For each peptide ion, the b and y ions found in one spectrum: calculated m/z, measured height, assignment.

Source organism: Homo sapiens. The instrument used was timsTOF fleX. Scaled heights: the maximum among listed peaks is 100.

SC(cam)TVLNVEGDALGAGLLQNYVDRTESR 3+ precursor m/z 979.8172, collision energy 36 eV
(349.118,54%) [b(3)]
(448.186,29%) [b(4)]
(561.270,100%) [b(5)]
(690.847,42%) [y(11)++]
(774.381,34%) [b(7)]
(775.900,46%) [y(13)++]
(989.503,62%) [y(18)++]
(1018.014,52%) [y(19)++]
(1082.535,50%) [y(20)++]
(1189.091,9%) [y(22)++]
(1223.605,57%) [b(23)++]
(1245.633,42%) [y(23)++]
(1345.691,33%) [y(25)++]

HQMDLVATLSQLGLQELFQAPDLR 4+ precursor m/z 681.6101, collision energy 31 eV
(288.203,31%) [y(2)]
(398.195,38%) [b(7)++]
(403.230,9%) [y(3)]
(448.718,48%) [b(8)++]
(480.269,36%) [y(8)++]
(500.283,27%) [y(4)]
(505.260,39%) [b(9)++]
(512.192,5%) [b(4)]
(548.776,49%) [b(10)++]
(571.320,79%) [y(5)]
(608.820,36%) [y(10)++]
(612.806,32%) [b(11)++]
(625.276,83%) [b(5)]
(669.348,25%) [b(12)++]
(693.872,31%) [y(12)++]
(697.858,38%) [b(13)++]
(699.378,100%) [y(6)]
(724.345,28%) [b(6)]
(750.414,25%) [y(13)++]
(795.382,24%) [b(7)]
(814.444,38%) [y(14)++]
(818.430,28%) [b(15)++]
(846.447,91%) [y(7)]
(857.960,32%) [y(15)++]
(882.951,48%) [b(16)++]
(896.429,51%) [b(8)]
(914.502,38%) [y(16)++]
(959.531,14%) [y(8)]
(1000.544,31%) [y(18)++]
(1009.514,15%) [b(9)]
(1088.573,37%) [y(9)]
(1096.546,21%) [b(10)]
(1112.575,22%) [b(20)++]
(1216.632,23%) [y(10)]
(1218.615,26%) [b(22)++]
(1224.604,17%) [b(11)]
(1337.688,5%) [b(12)]
(1507.794,24%) [b(14)]

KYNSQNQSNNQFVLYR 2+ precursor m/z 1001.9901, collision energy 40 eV
(338.182,63%) [y(2)]
(451.266,100%) [y(3)]
(621.299,79%) [b(5)]
(697.403,62%) [y(5)]
(735.342,37%) [b(6)]
(1064.476,49%) [b(9)]

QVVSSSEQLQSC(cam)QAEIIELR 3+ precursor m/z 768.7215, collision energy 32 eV
(288.203,26%) [y(2)]
(327.203,18%) [b(3)]
(414.235,27%) [b(4)]
(417.246,43%) [y(3)]
(486.280,24%) [y(8)++]
(501.267,17%) [b(5)]
(530.330,30%) [y(4)]
(566.295,31%) [y(9)++]
(588.299,13%) [b(6)]
(609.811,30%) [y(10)++]
(643.414,30%) [y(5)]
(673.840,57%) [y(11)++]
(717.341,30%) [b(7)]
(730.382,50%) [y(12)++]
(772.456,49%) [y(6)]
(794.412,17%) [y(13)++]
(843.493,29%) [y(7)]
(845.400,100%) [b(8)]
(858.933,21%) [y(14)++]
(902.449,28%) [y(15)++]
(945.965,16%) [y(16)++]
(958.484,27%) [b(9)]
(971.552,31%) [y(8)]
(989.481,25%) [y(17)++]
(1039.015,29%) [y(18)++]
(1086.543,26%) [b(10)]
(1088.549,30%) [y(19)++]
(1131.583,22%) [y(9)]
(1173.575,4%) [b(11)]
(1218.615,25%) [y(10)]
(1333.605,7%) [b(12)]
(1346.673,10%) [y(11)]
(1459.757,14%) [y(12)]
(1461.664,13%) [b(13)]
(1661.744,9%) [b(15)]

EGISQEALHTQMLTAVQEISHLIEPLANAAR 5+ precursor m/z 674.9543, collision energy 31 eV
(251.640,72%) [y(5)++]
(356.709,83%) [y(7)++]
(431.236,27%) [y(4)]
(502.273,100%) [y(5)]
(515.246,55%) [b(5)]
(615.357,80%) [y(6)]
(646.359,69%) [y(12)++]
(663.311,74%) [b(12)++]
(702.902,44%) [y(13)++]
(712.410,92%) [y(7)]
(767.423,67%) [y(14)++]
(770.377,43%) [b(14)++]
(831.452,37%) [y(15)++]
(841.453,8%) [y(8)]
(855.430,33%) [b(16)++]
(916.505,28%) [y(17)++]
(954.537,48%) [y(9)]
(965.469,79%) [b(9)]
(1089.091,57%) [y(20)++]
(1152.568,52%) [b(21)++]
(1209.110,43%) [b(22)++]